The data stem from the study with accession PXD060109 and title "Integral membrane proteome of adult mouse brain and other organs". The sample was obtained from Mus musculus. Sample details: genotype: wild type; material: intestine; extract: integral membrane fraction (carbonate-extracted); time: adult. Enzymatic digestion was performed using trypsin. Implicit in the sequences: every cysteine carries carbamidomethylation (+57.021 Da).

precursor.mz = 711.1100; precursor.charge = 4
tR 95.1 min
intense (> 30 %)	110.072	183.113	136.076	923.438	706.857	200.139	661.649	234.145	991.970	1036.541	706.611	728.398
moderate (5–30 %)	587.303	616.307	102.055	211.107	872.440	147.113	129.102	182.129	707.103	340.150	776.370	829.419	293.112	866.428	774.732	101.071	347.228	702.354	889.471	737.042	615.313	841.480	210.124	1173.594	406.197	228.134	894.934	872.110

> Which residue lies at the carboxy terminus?
Lysine [K].

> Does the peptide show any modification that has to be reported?
None to report.

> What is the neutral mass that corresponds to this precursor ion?
2840.411 Da, i.e. (m/z − 1.00728) × 4.

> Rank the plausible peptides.
QVEYLLIHGTADDNVHFQQSAQISK, 99%

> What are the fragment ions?
a1 101.071
immonium E 102.055
immonium H 110.072
y1-18 129.102
immonium Y 136.076
y1 147.113
a2 200.139
b2-18 210.124
b2-17 211.107
b2 228.134
y2 234.145
int(EY) 293.112
b3-17 340.150
y3 347.228
int(EYL) 406.197
y10^2 587.303
b5-18 615.313
y18^3 661.649
parent-18^4 706.611
parent-17^4 706.857
parent-17^4 isotope 707.103
b6-18 728.398
y20^3 737.042
y21^3 774.732
b14-18^2 776.370
b7-18 841.480
y8-17 872.440
y8 889.471
y16^2 894.934
y17^2 923.438
y18^2 991.970
y9 1036.541
y10 1173.594

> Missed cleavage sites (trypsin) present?
None present.